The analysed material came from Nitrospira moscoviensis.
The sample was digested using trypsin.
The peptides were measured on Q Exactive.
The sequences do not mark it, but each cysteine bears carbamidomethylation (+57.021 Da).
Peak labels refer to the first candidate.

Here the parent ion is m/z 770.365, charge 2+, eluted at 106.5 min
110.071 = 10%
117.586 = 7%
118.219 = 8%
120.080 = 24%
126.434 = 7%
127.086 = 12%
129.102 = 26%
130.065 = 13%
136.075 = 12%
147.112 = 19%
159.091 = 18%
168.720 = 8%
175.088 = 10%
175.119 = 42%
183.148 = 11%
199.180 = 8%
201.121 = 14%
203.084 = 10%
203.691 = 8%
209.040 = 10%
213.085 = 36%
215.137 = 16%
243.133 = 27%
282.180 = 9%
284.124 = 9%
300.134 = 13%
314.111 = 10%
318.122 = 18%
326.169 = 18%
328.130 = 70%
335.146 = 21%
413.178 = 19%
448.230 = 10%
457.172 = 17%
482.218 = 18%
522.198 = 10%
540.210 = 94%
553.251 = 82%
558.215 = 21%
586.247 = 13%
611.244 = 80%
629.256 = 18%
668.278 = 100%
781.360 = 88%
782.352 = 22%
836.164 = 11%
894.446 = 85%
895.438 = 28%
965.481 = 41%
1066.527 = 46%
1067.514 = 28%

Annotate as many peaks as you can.
175.119	y1
335.146	y2
482.218	y3
553.251	y4
668.278	y5
781.360	y6
894.446	y7
965.481	y8
1066.527	y9
318.122	y2-17
215.137	int. LE-28
243.133	int. LE
120.080	imm(F)

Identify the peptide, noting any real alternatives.
CALETALLDAFCR (firm)

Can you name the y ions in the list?
y1, y2, y3, y4, y5, y6, y7, y8 and y9.

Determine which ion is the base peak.
That peak, m/z 668.278, is y5: the last 5 residues (DAFCR), charge 1+.